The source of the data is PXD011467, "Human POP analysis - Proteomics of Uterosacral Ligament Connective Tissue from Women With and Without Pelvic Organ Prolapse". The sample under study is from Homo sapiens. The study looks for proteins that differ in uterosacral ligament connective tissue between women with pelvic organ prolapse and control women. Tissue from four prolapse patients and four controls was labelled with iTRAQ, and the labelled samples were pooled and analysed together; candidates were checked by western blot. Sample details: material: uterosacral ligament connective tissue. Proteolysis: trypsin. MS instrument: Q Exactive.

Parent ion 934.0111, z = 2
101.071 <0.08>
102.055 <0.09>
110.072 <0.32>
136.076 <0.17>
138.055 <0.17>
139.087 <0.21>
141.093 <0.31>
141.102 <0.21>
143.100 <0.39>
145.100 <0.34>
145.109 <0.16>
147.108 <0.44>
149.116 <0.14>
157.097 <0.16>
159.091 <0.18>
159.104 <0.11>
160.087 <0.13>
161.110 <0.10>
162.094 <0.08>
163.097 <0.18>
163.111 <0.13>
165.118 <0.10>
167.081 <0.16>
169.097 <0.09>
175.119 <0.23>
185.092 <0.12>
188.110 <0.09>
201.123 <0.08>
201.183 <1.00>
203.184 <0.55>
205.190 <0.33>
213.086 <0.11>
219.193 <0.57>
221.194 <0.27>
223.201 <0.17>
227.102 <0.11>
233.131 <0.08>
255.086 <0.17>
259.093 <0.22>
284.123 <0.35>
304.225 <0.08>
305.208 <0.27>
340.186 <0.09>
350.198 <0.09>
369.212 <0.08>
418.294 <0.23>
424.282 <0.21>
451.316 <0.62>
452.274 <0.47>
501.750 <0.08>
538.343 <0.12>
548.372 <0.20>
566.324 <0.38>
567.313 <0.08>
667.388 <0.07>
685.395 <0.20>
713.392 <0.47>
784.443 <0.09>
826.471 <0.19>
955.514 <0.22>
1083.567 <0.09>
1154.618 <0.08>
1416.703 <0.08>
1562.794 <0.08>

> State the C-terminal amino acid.
Lysine, symbol K.

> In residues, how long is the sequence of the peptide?
Peptide length = 10 residues.

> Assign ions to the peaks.
451.316  y1
784.443  y4
452.274  b1
566.324  b2
713.392  b3
826.471  b4
955.514  b5
1083.567  b6
1154.618  b7
1416.703  b9
424.282  a1
685.395  a3
101.071  immonium Q
102.055  immonium E

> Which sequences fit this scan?
* [iTRAQ8plex]-FNFLEQAFDK[iTRAQ8plex]	0.99